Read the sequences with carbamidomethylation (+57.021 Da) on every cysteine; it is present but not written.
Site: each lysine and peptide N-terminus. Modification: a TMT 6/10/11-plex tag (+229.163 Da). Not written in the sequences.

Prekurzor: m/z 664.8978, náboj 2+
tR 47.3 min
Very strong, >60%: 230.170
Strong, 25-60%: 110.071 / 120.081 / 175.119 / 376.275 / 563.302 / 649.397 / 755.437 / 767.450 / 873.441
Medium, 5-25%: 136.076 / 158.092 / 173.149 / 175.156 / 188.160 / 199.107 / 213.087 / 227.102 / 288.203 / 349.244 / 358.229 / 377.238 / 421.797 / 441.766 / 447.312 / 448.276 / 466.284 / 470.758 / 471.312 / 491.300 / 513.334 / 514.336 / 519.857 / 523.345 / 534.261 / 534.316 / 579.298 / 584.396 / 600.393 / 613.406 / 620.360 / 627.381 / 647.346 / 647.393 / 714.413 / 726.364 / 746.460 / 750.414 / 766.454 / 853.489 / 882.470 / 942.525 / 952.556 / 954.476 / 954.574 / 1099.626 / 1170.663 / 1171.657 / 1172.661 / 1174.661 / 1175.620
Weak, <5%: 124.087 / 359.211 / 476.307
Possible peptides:
1. FVSGPPQVIR, firm
Modified residues: only the fixed ones
Precursor error: -0.3 ppm
Share of listed intensity explained: 34%
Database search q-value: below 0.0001
Protein match: Ethylmalonyl-CoA decarboxylase (Echdc1, Q9D9V3)
Location: 267-276
Measured neutral mass: 1327.781 Da
Order taken from the database: P5-Q7
Fragment matches: 175.119 -> y1, 288.203 -> y2, 766.454 -> y7, 853.489 -> y8, 952.556 -> y9, 377.238 -> b1, 476.307 -> b2, 620.360 -> b4, 942.525 -> b7, 158.092 -> y1-NH3, 349.244 -> a1, 120.081 -> immonium F, 230.170 -> whole tag

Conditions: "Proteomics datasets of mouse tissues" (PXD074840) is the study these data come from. Source organism: Mus musculus. The sample: strain: C57BL/6N; sex: male and female mixed in TMT set. The protein sample was treated with trypsin for digestion. Instrument = Orbitrap Exploris 240; fragmentation = HCD.